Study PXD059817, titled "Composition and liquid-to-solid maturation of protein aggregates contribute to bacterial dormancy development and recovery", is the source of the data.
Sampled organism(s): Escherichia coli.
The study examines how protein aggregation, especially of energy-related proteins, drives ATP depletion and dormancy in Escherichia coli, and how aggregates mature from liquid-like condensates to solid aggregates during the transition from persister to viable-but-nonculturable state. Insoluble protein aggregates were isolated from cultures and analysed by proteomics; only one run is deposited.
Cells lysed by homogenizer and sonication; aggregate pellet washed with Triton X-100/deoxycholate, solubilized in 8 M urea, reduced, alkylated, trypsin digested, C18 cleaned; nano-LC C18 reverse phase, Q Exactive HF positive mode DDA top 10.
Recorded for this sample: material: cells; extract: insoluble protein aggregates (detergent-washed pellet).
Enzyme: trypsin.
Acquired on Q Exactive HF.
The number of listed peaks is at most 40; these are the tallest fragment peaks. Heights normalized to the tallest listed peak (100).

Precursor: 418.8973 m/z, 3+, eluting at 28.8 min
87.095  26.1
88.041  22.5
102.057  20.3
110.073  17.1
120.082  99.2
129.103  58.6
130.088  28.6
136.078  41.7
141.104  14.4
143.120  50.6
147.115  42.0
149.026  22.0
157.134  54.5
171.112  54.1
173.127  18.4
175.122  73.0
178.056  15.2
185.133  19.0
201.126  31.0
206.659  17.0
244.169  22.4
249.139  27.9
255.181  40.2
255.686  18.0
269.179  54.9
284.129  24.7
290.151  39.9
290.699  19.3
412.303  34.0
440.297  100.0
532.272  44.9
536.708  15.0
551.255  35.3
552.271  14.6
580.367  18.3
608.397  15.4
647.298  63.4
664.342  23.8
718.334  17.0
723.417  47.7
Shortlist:
#1 IRGIPADLEDR [high]
Mods: none; Precursor error: -2.2 ppm; Bonds covered: 6 of 10; Protein match: Malate synthase A (aceB, P08997); Taxon: Escherichia coli; Precursor neutral mass: 1253.670 Da; Stretches of unproven order: I1-I4, L8-E9
Peak labels:
175.122 → y1
290.151 → y2
532.272 → y4
647.298 → y5
718.334 → y6
440.297 → b4
269.179 → b5(2+)
608.397 → b6
723.417 → b7
412.303 → a4